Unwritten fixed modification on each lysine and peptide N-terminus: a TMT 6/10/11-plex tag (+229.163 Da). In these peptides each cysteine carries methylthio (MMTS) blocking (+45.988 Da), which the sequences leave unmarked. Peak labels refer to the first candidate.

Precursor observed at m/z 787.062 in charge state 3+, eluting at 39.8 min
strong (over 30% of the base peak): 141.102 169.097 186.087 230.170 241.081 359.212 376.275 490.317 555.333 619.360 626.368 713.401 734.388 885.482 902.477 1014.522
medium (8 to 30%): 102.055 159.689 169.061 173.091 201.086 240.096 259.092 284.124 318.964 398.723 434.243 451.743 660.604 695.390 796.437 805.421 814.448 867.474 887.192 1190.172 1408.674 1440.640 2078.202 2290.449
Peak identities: {"376.275": "y1 +K", "490.317": "y2 +N", "619.360": "y3 +E", "734.388": "y4 +D", "805.421": "y5 +A", "902.477": "y6 +P", "451.743": "y6^2+", "359.212": "b1 +E", "555.333": "b3 +PV", "626.368": "b4 +A", "713.401": "b5 +S", "814.448": "b6 +T", "885.482": "b7 +A", "1014.522": "b8 +E", "695.390": "b5-H2O", "796.437": "b6-H2O", "867.474": "b7-H2O", "141.102": "internal PA-CO", "169.097": "internal PA", "173.091": "internal TA", "186.087": "internal GQ", "201.086": "internal AE", "241.081": "internal EE-H2O", "259.092": "internal EE", "284.124": "internal PAD", "102.055": "imm E", "230.170": "whole tag"}
Peptide call: EPVASTAEGQEEPADENK
Confidence: 0.99
Chemical formula: C93[13C]8H161N23[15N]2O39 | Theoretical neutral mass: 2358.1593 Da | Matched intensity: 81% | Backbone bonds with an ion: 13 of 17 | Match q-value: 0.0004 | Protein match: Caveolae associated protein 2 (CAVIN2, G1TEA3) | Precursor neutral mass: 2358.164 Da

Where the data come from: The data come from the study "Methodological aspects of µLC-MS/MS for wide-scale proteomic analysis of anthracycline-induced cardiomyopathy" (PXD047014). The sample was taken from Oryctolagus cuniculus. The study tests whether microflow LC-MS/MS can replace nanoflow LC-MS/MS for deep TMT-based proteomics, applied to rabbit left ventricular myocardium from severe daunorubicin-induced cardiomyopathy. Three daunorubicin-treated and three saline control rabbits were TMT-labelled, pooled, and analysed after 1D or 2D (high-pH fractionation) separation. Experimental condition: strain: New Zealand White; material: left ventricular myocardium; tmt channels: daunorubicin-treated and saline control, 3 animals each. The protease used was trypsin. Which instrument and fragmentation? Q Exactive and HCD.